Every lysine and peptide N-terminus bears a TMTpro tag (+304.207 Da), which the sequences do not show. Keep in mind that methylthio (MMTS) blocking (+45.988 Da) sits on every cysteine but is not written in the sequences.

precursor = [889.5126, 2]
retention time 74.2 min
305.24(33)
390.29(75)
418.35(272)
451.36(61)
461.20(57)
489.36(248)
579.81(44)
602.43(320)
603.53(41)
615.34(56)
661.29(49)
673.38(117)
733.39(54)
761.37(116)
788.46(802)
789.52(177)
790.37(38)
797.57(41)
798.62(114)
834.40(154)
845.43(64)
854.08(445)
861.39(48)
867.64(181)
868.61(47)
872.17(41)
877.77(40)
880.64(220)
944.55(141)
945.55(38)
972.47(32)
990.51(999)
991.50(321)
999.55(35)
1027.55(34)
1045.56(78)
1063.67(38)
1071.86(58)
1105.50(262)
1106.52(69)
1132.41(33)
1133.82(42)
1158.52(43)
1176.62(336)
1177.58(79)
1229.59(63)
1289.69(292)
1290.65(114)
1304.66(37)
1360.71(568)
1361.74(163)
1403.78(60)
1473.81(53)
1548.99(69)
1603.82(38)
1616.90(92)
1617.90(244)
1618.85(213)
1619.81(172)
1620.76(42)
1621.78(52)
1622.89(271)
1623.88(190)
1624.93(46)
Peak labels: y6 = 733.39; y7 = 834.40; y9 = 990.51; y10 = 1105.50; y11 = 1176.62; y12 = 1289.69; y13 = 1360.71; b1 = 418.35; b2 = 489.36; b4 = 673.38; b5 = 788.46; b6 = 845.43; b7 = 944.55; b8 = 1045.56; b10 = 1304.66; b11 = 1403.78; b13 = 1603.82; y9-H2O = 972.47; b8-H2O = 1027.55; a1 = 390.29; a2 = 461.20; b3 or y5 = 602.43; precursor-H2O 2+ = 880.64; b5 isotope = 789.52; b7 isotope = 945.55; y9 isotope = 991.50; y10 isotope = 1106.52; y11 isotope = 1177.58; y12 isotope = 1290.65; y13 isotope = 1361.74
Peptide: LALADGVTMQVTVR - 99%
PTMs: only the fixed ones
Molecular formula: C71[13C]7H137N19[15N]2O23S
Monoisotopic mass: 1777.0092 Da
Backbone bonds with an ion: 11 of 13
From protein: Coatomer subunit gamma-2 (COPG2, Q9UBF2)
Position in protein: 843-856
Precursor neutral mass: 1777.011 Da
Order not shown by the fragments: M9-Q10, T12-V13

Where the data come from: The biological material was derived from Homo sapiens. Sample details: strain: neuroblastoma cell line expressing inducible ALK-BirA*; material: cells; extract: streptavidin pull-down of biotinylated proteins. The proteins had been digested by trypsin. Recorded with CID fragmentation (instrument: Orbitrap Fusion Lumos). The fragment scans are low resolution (about ±0.5 m/z).